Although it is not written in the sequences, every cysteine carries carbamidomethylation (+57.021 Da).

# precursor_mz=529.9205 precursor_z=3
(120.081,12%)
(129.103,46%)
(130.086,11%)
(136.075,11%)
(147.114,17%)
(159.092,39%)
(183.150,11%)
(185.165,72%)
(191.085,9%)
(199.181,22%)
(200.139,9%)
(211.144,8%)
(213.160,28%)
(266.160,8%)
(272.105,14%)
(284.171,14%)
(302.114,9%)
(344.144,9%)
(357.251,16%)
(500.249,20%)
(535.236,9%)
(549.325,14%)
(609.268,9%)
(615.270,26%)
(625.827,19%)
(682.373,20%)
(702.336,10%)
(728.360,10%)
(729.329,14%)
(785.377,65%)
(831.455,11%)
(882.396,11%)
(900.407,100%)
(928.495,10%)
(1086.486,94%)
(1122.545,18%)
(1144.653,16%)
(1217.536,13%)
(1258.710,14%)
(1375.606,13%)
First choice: IVASMWDGLDSEHK (confident, 99%)
Modified residues: none; Chemical formula: C69H106N18O23S; Error: -0.1 ppm; Intensity explained: 71%; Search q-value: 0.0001; Measured neutral mass: 1586.740 Da; Order taken from the database: I1-V2, A3-S4, S11-E12
Peak assignments:
(120.081,12%) ?
(129.103,46%) y1-H2O
(130.086,11%) y1-NH3
(136.075,11%) ?
(147.114,17%) y1
(159.092,39%) immonium W
(183.150,11%) ?
(185.165,72%) a2
(191.085,9%) ?
(199.181,22%) ?
(200.139,9%) ?
(211.144,8%) ?
(213.160,28%) b2
(266.160,8%) y2-H2O
(272.105,14%) ?
(284.171,14%) y2
(302.114,9%) int WD
(344.144,9%) ?
(357.251,16%) ?
(500.249,20%) y4
(535.236,9%) y9-NH3^2+
(549.325,14%) ?
(609.268,9%) y10^2+
(615.270,26%) y5
(625.827,19%) ?
(682.373,20%) ?
(702.336,10%) ?
(728.360,10%) y6
(729.329,14%) y13-NH3^2+
(785.377,65%) y7
(831.455,11%) ?
(882.396,11%) y8-H2O
(900.407,100%) y8
(928.495,10%) ?
(1086.486,94%) y9
(1122.545,18%) ?
(1144.653,16%) ?
(1217.536,13%) y10
(1258.710,14%) ?
(1375.606,13%) y12

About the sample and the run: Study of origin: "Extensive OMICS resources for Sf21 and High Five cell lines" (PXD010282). Species listed for the study: Spodoptera frugiperda and Trichoplusia ni. The sample: strain: High Five; material: cells; extract: tryptic peptides, high pH reversed-phase prefractionated; method: MaxQuant Andromeda peak list, HCD FTMS. The protease here was trypsin. Charge deconvolution was applied to those fragments whose charge was readable.